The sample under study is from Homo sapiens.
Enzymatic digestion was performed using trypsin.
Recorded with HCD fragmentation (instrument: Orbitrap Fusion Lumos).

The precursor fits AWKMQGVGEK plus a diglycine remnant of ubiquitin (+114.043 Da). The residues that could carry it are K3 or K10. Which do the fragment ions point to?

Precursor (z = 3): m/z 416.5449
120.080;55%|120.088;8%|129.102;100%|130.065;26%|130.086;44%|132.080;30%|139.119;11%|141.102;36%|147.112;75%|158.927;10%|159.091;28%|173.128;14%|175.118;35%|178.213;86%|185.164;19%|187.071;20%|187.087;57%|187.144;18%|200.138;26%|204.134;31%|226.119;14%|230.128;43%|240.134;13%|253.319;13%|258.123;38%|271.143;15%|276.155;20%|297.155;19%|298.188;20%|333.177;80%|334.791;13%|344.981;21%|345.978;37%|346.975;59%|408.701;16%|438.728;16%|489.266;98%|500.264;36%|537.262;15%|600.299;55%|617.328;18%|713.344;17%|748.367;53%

y1 at 147.112, y3 at 333.177 and y5 at 489.266 will fit K3 but will not fit K10. The modification is assigned to K3: AWK(gg)MQGVGEK.

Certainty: 0.99
Assignments: 129.102 (y1-H2O), 130.086 (y1-NH3), 147.112 (y1), 159.091 (Imm-W), 187.071 (internal GE), 230.128 (a2), 258.123 (b2), 276.155 (y2), 333.177 (y3), 408.701 (b6++), 489.266 (y5), 500.264 (b3), 600.299 (y6-NH3), 617.328 (y6), 748.367 (y7)